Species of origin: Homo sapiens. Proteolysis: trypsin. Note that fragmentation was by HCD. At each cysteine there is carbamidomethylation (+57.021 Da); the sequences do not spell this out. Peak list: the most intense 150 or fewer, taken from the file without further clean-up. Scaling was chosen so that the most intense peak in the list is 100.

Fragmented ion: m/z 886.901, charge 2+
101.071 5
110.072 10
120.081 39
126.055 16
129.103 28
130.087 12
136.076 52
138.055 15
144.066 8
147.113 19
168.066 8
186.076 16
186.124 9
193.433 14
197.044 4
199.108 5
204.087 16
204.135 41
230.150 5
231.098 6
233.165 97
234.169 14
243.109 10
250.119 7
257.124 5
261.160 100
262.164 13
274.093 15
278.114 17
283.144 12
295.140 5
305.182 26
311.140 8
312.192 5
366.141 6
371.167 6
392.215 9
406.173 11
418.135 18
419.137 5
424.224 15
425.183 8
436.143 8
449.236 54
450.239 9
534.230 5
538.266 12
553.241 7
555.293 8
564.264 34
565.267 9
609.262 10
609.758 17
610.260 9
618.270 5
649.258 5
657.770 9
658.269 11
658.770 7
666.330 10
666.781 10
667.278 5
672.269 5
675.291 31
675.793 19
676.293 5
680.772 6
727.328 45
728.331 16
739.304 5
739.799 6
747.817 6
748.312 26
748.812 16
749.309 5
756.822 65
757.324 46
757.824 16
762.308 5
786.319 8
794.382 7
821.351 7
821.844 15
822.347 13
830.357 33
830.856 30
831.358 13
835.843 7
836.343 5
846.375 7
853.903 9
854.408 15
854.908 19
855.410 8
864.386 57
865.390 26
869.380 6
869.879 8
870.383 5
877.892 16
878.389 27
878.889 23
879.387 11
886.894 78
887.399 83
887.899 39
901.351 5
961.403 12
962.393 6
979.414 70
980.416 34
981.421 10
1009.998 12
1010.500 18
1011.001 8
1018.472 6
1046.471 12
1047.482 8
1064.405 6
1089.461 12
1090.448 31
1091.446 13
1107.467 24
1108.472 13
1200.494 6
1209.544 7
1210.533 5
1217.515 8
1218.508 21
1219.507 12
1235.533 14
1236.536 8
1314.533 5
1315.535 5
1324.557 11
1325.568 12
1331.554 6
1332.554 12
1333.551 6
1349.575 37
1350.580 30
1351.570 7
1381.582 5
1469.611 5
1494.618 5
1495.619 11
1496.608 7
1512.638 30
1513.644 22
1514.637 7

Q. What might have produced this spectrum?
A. IFYNQQN(+0.98)HYDGSTGK, very high, 99%

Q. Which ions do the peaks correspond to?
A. 101.071 = Imm-Q, 110.072 = Imm-H, 120.081 = Imm-F, 129.103 = y1-H2O, 130.087 = y1-NH3, 136.076 = Imm-Y, 147.113 = y1, 186.124 = y2-H2O, 204.135 = y2, 233.165 = a2, 234.169 = a2 13C, 243.109 = NQ internal, 250.119 = YN-CO internal, 257.124 = QQ internal, 261.160 = b2, 262.164 = b2 13C, 278.114 = YN internal, 283.144 = FY-CO internal, 305.182 = y3, 311.140 = FY internal, 371.167 = NQQ internal, 392.215 = y4, 406.173 = YNQ internal, 424.224 = b3, 425.183 = FYN internal, 449.236 = y5, 450.239 = y5 13C, 534.230 = YNQQ internal, 538.266 = b4, 553.241 = FYNQ internal, 564.264 = y6, 565.267 = y6 13C, 609.262 = y11-H2O 2+, 609.758 = y11-NH3 2+, 610.260 = y11-NH3 2+ 13C, 618.270 = y11 2+, 666.330 = b5, 666.781 = y12-NH3 2+, 667.278 = y12-NH3 2+ 13C, 675.291 = y12 2+, 675.793 = y12 2+ 13C, 676.293 = y12 2+ 13C2, 727.328 = y7, 728.331 = y7 13C, 747.817 = y13-H2O 2+, 748.312 = y13-NH3 2+, 748.812 = y13-NH3 2+ 13C, 749.309 = y13-NH3 2+ 13C2, 756.822 = y13 2+, 757.324 = y13 2+ 13C, 757.824 = y13 2+ 13C2, 794.382 = b6, 821.351 = y14-H2O 2+, 821.844 = y14-NH3 2+, 822.347 = y14-NH3 2+ 13C, 830.357 = y14 2+, 830.856 = y14 2+ 13C, 831.358 = y14 2+ 13C2, 846.375 = y8-H2O, 864.386 = y8, 865.390 = y8 13C, 877.892 = p-H2O 2+, 878.389 = p-NH3 2+, 878.889 = p-NH3 2+ 13C, 879.387 = p-NH3 2+ 13C2, 886.894 = p 2+, 887.399 = p 2+ 13C, 887.899 = p 2+ 13C2, 961.403 = y9-H2O, 962.393 = y9-NH3, 979.414 = y9, 980.416 = y9 13C, 981.421 = y9 13C2, 1018.472 = a8, 1046.471 = b8, 1047.482 = b8 13C, 1089.461 = y10-H2O, 1090.448 = y10-NH3, 1091.446 = y10-NH3 13C, 1107.467 = y10, 1108.472 = y10 13C, 1209.544 = b9, 1217.515 = y11-H2O, 1218.508 = y11-NH3, 1219.507 = y11-NH3 13C, 1235.533 = y11, 1236.536 = y11 13C, 1324.557 = b10, 1325.568 = b10 13C, 1331.554 = y12-H2O, 1332.554 = y12-NH3, 1333.551 = y12-NH3 13C, 1349.575 = y12, 1350.580 = y12 13C, 1381.582 = b11, 1494.618 = y13-H2O, 1495.619 = y13-NH3, 1512.638 = y13, 1513.644 = y13 13C, 1514.637 = y13 13C2

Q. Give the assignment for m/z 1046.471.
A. Ion: b8. m/z: 1046.471. Corresponds to the first 8 residues (IFYNQQNH), charge 1+.

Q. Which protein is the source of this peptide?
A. Adiponectin (ADIPOQ, Q15848), residues 135 to 149.